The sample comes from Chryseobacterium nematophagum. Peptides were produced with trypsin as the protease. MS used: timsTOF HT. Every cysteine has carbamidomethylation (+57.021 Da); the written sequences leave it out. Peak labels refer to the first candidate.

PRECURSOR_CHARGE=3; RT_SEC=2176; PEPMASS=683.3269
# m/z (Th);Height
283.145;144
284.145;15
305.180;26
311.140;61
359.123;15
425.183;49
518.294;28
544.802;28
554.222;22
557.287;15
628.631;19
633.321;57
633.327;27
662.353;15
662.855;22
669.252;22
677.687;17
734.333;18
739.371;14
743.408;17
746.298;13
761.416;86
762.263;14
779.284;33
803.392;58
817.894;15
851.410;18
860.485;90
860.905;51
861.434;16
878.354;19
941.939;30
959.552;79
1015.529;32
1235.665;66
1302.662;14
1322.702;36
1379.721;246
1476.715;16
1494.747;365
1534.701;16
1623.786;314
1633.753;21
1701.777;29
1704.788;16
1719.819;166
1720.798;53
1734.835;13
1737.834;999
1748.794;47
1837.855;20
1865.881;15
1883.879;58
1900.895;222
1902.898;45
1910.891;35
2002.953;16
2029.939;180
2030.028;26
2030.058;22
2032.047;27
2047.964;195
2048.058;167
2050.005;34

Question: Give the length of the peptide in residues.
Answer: Residue count: 18.

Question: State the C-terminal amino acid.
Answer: K, that is, lysine.

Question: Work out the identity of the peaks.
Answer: 283.15 a2; 305.18 y3; 311.14 b2; 359.12 int(NED); 425.18 b3; 518.29 y5; 544.80 y10++; 554.22 b4; 633.32 y6; 669.25 b5; 743.41 y7-H2O; 761.42 y7; 803.39 y15-H2O++; 860.49 y8; 860.91 y16-NH3++; 941.94 y17-H2O++; 959.55 y9; 1235.67 y11; 1322.70 y12; 1379.72 y13; 1494.75 y14; 1623.79 y15; 1719.82 y16-H2O; 1720.80 y16-NH3; 1737.83 y16; 1900.90 y17; 2047.96 prec

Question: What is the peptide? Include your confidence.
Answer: FYNEDGSFEVVKDNVTGK, probability 99%

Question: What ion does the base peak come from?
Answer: mz=1737.834; ion=y16; description=the last 16 residues (NEDGSFEVVKDNVTGK), charge 1+

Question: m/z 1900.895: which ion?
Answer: m/z 1900.895 is y17: the last 17 residues (YNEDGSFEVVKDNVTGK), charge 1+.

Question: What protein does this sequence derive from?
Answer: Type IV secretion protein Rhs (D1631_07505, A0A3M7TEQ7), residues 1751 to 1768; the same sequence is also encoded elsewhere (other genes: 1).